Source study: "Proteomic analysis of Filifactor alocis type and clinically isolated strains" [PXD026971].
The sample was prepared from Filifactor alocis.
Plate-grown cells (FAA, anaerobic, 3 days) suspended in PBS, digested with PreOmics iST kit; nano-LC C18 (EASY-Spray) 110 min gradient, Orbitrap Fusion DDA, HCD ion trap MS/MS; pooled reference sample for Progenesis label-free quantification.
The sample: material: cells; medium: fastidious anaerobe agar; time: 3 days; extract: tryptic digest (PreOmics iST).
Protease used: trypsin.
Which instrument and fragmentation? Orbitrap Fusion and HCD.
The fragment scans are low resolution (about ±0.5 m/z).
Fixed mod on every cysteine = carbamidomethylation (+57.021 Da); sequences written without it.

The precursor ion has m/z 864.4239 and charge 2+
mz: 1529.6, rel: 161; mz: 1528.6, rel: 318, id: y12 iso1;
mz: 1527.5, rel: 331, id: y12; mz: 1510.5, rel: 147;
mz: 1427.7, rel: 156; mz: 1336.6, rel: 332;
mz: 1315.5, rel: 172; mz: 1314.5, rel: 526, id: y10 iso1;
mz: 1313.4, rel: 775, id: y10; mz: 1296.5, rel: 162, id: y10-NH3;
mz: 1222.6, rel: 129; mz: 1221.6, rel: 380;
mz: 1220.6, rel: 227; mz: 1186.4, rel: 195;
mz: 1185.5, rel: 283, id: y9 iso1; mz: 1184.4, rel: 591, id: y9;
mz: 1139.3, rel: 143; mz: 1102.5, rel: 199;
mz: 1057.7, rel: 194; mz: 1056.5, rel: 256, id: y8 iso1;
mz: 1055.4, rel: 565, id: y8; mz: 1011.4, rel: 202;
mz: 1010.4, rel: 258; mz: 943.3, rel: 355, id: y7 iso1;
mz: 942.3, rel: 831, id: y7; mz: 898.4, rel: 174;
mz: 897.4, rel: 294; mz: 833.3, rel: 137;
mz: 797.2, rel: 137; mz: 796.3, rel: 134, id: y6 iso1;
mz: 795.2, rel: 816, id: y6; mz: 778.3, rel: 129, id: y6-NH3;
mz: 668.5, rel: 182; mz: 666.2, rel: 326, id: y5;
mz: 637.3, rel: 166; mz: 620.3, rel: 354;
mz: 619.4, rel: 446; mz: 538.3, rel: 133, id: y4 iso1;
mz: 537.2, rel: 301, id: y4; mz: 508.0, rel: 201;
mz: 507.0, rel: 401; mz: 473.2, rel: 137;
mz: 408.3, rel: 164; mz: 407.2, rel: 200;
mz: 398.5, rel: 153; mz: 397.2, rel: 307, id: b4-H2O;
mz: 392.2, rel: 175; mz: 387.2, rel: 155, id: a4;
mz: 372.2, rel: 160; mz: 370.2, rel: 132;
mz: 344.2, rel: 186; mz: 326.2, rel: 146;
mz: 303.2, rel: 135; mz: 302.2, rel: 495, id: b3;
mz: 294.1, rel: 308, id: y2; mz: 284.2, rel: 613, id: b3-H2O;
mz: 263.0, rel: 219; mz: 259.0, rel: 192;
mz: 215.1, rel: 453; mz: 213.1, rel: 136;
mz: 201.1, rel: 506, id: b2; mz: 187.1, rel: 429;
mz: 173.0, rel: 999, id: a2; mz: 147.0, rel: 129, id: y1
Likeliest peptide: TVTIEELFEEENFK [0.99]
Mods: none | Elemental formula: C78H118N16O28 | Calculated monoisotopic mass: 1726.8301 Da | Precursor mass error: +1.8 ppm | Bond coverage: 11 of 13 | Species: Filifactor alocis | Stretches of unproven order: T1-V2, E11-N12